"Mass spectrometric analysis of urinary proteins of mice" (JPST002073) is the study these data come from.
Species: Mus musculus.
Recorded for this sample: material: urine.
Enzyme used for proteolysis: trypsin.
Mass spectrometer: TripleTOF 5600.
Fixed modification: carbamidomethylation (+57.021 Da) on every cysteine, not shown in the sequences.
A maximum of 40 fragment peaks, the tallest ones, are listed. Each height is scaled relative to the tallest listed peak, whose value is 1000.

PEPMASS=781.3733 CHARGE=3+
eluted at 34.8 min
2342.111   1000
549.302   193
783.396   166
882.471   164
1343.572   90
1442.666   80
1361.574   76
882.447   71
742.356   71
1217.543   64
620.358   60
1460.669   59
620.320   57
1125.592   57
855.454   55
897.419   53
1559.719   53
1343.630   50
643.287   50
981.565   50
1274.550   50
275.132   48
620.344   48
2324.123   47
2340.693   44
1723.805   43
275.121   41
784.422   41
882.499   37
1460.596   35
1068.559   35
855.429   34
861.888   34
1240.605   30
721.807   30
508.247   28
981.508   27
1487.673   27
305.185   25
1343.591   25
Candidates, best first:
- HHPGVDVLCSDGSVVYAPFTGK | 0.99
Formula: C104H156N28O32S
Theoretical neutral mass: 2341.1161 Da
Intensity explained: 78%
Cleavages seen: 14 of 21
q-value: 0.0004
Taxon: Mus musculus
Interpreted peaks:
| m/z | ion |
|---|---|
| 305.185 | y3 |
| 549.302 | y5 |
| 620.344 | y6 |
| 783.396 | y7 |
| 882.471 | y8 |
| 1068.559 | y10 |
| 1125.592 | y11 |
| 1240.605 | y12 |
| 1487.673 | y14 |
| 275.121 | b2 |
| 643.287 | b6 |
| 742.356 | b7 |
| 855.454 | b8 |
| 508.247 | b9^2 |
| 1217.543 | b11 |
| 1274.550 | b12 |
| 1361.574 | b13 |
| 1460.669 | b14 |
| 1559.719 | b15 |
| 861.888 | b16^2 |
| 897.419 | b17^2 |
| 1343.572 | b13-H2O |
| 1442.666 | b14-H2O |
| 2342.111 | prec |